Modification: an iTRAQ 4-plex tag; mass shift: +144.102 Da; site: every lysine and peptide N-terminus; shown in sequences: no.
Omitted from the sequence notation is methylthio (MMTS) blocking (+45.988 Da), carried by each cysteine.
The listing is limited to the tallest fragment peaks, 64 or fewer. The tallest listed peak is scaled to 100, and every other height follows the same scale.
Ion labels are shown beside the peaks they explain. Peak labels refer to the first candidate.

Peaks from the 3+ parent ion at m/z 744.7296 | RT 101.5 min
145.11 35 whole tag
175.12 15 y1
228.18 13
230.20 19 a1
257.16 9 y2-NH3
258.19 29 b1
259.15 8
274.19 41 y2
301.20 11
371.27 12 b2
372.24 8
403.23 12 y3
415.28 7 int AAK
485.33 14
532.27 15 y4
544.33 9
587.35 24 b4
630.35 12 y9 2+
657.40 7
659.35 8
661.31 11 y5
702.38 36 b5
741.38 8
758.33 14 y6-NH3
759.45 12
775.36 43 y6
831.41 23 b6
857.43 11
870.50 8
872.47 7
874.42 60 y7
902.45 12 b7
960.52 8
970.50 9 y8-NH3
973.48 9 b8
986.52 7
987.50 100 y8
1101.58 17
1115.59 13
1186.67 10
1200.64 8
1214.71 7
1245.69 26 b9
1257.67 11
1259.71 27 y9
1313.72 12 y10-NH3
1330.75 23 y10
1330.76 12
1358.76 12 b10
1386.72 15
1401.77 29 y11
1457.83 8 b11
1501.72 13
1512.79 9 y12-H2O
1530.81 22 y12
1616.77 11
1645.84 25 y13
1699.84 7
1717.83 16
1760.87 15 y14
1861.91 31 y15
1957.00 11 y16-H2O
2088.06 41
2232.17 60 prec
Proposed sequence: LLTDDEAAKLVNEEEVR - secure
Modifications: only the fixed ones; Precursor error: -9.8 ppm; Intensity explained: 73%; Bonds covered: 16 of 16; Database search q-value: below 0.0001; Source protein: ATP-dependent protease ATPase subunit HslU (hslU, B5ENS6); Protein positions: 220-236; Taxon: Acidithiobacillus ferrooxidans; Residues the ladder does not order: none

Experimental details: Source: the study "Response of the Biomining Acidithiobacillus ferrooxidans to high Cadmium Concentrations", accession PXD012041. The analysed material came from Acidithiobacillus ferrooxidans ATCC 53993. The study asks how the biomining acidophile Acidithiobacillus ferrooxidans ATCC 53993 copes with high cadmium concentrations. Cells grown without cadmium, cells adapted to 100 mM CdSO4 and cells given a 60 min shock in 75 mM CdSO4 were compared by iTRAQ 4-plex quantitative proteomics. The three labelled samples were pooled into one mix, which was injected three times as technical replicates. The peptides come from proteins digested with trypsin. What were the spectra measured on? TripleTOF 5600.